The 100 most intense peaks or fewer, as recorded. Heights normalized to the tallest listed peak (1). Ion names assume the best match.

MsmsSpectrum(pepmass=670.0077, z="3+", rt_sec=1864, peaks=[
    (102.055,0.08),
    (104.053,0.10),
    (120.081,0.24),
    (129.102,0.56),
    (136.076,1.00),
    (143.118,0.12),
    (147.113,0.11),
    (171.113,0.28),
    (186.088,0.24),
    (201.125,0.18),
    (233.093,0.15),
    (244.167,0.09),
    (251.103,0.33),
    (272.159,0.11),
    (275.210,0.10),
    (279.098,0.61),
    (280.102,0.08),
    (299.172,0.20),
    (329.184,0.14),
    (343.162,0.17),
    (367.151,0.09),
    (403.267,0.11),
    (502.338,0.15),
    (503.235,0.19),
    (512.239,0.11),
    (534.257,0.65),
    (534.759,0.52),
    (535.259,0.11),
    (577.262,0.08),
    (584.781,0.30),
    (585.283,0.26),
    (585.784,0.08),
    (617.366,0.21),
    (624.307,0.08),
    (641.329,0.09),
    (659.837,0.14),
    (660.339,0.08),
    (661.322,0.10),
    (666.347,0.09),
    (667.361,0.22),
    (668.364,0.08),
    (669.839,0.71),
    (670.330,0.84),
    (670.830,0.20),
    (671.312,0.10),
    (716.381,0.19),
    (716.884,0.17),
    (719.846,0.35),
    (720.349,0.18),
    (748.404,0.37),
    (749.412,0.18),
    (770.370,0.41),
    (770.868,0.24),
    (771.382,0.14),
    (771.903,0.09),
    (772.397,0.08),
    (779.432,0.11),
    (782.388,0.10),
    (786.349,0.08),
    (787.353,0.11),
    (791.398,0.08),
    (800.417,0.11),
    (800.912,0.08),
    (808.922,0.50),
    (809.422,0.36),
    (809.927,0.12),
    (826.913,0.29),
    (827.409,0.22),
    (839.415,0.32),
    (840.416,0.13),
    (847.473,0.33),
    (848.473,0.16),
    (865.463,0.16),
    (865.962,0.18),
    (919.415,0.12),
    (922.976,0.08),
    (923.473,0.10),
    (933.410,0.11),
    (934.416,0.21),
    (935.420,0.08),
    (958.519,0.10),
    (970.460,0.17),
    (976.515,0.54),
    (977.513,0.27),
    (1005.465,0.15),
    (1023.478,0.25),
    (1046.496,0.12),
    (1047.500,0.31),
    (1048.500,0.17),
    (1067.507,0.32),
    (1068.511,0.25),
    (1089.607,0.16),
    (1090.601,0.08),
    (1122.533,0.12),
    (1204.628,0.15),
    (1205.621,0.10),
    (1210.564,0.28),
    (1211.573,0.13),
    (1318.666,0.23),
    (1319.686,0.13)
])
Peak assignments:
- Imm-Y, 136.08
- b2, 279.10
- y1-18, 129.10
- y8, 976.52
- y14^2, 808.92
- y6, 748.40
- y14^2+i, 809.42
- y7, 847.47
- a2, 251.10
- y8+i, 977.51
- y11, 1318.67
- y5, 617.37
- IGQ internal, 299.17
- y12^2, 716.38
- y6+i, 749.41
- y15^2+i, 865.96
- y12^2+i, 716.88
- LND internal, 343.16
- y7+i, 848.47
- y15^2, 865.46
- y9, 1089.61
- y10, 1204.63
- y4, 502.34
- y11^2, 659.84
- y14^2+2i, 809.93
- b8, 919.42
- y1, 147.11
- y3, 403.27
- y2, 275.21
- Imm-M, 104.05
- y16^2+i, 923.47
- y13-17^2, 771.90
- Imm-E, 102.06
- y11^2+i, 660.34
- y16^2, 922.98
- y9+i, 1090.60
- b2+i, 280.10
- b5, 577.26
Plausible peptides:
1. YDIGQLNDIEVMDVQKK [0.99]
Mods: none
Chemical formula: C87H142N22O30S
Share of listed intensity explained: 41%
Backbone bonds with an ion: 15 of 16
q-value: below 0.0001
From protein: Alanine--tRNA ligase (alaS, P61710)
Location: 544-560
Probable co-eluting peptide: KYLFDEFYGR, charge 2, m/z 669.33; its peaks: y5 671.31, y6 786.35, y7 933.41, y8 1046.50

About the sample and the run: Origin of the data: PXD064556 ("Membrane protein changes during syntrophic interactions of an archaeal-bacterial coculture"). Species in the dataset: Nitratidesulfovibrio vulgaris str. Hildenborough and Methanococcus maripaludis S2. Conditions of this sample: treatment: monoculture; material: whole cells; medium: CCMA medium, anaerobic, 37 °C; time: stationary phase. Proteins were digested with trypsin. Fragment spectra were generated by HCD and measured on Orbitrap Exploris 480.